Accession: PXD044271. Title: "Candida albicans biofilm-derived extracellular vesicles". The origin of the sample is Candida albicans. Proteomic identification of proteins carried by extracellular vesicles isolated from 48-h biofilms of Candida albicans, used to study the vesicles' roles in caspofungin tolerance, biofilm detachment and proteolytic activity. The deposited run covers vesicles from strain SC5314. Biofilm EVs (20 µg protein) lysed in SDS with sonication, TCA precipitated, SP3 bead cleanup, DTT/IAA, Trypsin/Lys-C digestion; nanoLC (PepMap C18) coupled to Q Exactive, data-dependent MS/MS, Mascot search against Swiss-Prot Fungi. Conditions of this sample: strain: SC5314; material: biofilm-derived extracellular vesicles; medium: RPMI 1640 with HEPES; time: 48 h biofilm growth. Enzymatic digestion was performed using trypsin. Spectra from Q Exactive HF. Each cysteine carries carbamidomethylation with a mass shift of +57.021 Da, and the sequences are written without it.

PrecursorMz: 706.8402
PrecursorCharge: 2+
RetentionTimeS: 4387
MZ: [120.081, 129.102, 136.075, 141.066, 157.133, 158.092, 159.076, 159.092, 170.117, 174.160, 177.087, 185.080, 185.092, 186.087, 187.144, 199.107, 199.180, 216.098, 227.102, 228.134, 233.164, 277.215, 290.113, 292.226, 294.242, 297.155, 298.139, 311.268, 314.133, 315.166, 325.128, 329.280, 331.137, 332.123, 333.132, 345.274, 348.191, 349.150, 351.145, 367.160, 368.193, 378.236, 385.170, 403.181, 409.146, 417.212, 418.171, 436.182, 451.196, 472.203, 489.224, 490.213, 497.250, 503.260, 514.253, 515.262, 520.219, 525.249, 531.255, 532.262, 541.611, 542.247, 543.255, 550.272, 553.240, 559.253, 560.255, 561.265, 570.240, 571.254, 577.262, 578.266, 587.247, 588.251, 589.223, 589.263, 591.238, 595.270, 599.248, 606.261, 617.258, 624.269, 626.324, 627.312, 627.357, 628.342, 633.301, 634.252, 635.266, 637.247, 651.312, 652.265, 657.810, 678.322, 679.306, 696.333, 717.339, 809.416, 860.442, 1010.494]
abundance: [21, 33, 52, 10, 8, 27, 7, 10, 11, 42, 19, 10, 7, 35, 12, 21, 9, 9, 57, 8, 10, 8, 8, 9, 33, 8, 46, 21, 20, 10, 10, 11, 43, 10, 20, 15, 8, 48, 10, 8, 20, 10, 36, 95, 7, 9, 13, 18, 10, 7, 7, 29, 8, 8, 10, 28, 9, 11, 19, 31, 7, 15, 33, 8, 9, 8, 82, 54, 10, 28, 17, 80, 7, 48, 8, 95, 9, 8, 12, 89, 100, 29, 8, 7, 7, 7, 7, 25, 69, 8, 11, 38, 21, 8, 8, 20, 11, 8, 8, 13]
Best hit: NAYSLFLNSPEAS 0.99
Intensity explained: 29%; Peptide ends: one end was not made by the enzyme; Residues the ladder does not order: N1-A2, L5-F6, P10-E11, A12-S13
Peak labels: 120.081 (imm F) | 136.075 (imm Y) | 158.092 (a2) | 159.076 (y2-H2O) | 177.087 (y2) | 186.087 (b2) | 297.155 (int LNS-H2O) | 298.139 (int PEA) | 314.133 (int SPE) | 315.166 (int LNS) | 331.137 (b3-H2O) | 332.123 (b3-NH3) | 348.191 (int SLF) | 349.150 (b3) | 385.170 (y4-H2O) | 403.181 (y4) | 418.171 (b4-H2O) | 436.182 (b4) | 472.203 (y5-H2O) | 490.213 (y5) | 531.255 (b5-H2O) | 678.322 (b6-H2O) | 679.306 (b6-NH3) | 696.333 (b6) | 717.339 (y7) | 809.416 (b7) | 1010.494 (b9)